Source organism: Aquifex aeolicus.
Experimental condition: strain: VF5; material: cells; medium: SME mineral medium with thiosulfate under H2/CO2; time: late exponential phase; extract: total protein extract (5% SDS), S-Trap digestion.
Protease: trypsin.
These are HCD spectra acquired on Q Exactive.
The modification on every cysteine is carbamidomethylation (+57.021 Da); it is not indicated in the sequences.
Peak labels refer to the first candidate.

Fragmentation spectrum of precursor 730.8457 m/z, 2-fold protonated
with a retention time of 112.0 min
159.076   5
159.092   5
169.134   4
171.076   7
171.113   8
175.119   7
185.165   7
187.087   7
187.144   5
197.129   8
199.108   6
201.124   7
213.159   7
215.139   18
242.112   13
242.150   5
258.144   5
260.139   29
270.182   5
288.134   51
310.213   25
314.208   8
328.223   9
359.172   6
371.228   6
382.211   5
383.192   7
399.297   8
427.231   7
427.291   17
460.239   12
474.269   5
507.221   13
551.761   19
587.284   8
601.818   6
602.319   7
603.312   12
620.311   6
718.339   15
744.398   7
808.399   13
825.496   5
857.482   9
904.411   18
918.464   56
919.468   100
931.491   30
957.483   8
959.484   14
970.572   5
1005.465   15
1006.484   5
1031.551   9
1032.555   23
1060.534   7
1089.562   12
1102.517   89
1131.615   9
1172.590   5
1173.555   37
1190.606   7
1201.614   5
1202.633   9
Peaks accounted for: 159.092 [immonium W], 175.119 [y1], 260.139 [a2], 288.134 [b2], 359.172 [b3], 474.269 [y4], 551.761 [y9++], 587.284 [y10++], 603.312 [y5], 718.339 [y6], 904.411 [y7], 1005.465 [y8], 1102.517 [y9], 1173.555 [y10]
Candidate peptides:
  TWAPTWDEAVER	near certain, 99%
Modifications: none
Theoretical neutral mass: 1459.6732 Da
Error: +2.5 ppm
Intensity explained: 35%
Bond coverage: 8 of 11
Taxon: Aquifex aeolicus